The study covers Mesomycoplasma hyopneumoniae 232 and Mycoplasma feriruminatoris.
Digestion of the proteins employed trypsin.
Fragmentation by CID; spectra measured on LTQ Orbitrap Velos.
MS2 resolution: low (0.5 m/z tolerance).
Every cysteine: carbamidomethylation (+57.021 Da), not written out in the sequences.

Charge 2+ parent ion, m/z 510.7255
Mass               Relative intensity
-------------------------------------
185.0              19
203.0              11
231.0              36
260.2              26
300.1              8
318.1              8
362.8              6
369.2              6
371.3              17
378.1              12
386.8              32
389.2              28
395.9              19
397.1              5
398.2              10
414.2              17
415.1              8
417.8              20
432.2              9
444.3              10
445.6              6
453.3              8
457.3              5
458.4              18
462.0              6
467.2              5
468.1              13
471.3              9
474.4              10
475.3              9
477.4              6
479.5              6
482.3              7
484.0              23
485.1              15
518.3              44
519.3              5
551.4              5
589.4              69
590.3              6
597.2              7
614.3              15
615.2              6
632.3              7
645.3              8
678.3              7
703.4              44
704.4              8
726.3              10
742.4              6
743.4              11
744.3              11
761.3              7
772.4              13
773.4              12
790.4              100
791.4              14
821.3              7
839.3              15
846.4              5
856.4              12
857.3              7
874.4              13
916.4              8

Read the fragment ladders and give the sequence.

Precursor m/z 510.7255 at 2+ works out to 1019.436 Da neutral mass.

The y series goes from the C-terminus, and its starting value is water plus a proton (19.018):
y2 260.2: +241.2 = a gap that fits K/Q + L/I (order open)
y3 389.2: +129.0 = E
y4 518.3: +129.1 = E
y5 589.4: +71.1 = A
y6 703.4: +114.0 = N
y7 790.4: +87.0 = S
Delta (MH+ - last y): 230.0 = a gap that fits D + D, or E + T, or M + V (order open)

Here is the b series, read from the N-terminus and starting from a proton (1.007):
b2 231.0: +230.0 = a gap that fits D + D, or E + T, or M + V (order open)
b3 318.1: +87.1 = S
b4 432.2: +114.1 = N
b6 632.3: +200.1 = a gap that fits A + E, or L/I + S, or T + V (order open)
b7 761.3: +129.0 = E
b8 874.4: +113.1 = L/I
Subtracting water and the last b ion from MH+: 128.0 = K/Q

These singly charged ions give only part of the sequence: <230.0>SNAEEL(K/Q). L stands for leucine or isoleucine, which have the same mass.

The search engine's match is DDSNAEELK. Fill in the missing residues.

230.0: DD, 230.054 by calculation
Peptide mass: 1019.441 Da (calculated).

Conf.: 99%
Peak annotations: 203.0 -> a2; 231.0 -> b2; 260.2 -> y2; 300.1 -> b3-H2O; 318.1 -> b3; 371.3 -> y3-H2O; 386.8 -> y7-H2O²⁺; 389.2 -> y3; 395.9 -> y7²⁺; 414.2 -> b4-H2O; 432.2 -> b4; 453.3 -> y8²⁺; 518.3 -> y4; 519.3 -> y4 isotope; 589.4 -> y5; 590.3 -> y5 isotope; 614.3 -> b6-H2O; 632.3 -> b6; 703.4 -> y6; 704.4 -> y6 isotope; 744.3 -> b7-NH3; 761.3 -> b7; 772.4 -> y7-H2O; 790.4 -> y7; 791.4 -> y7 isotope; 846.4 -> a8; 856.4 -> b8-H2O; 874.4 -> b8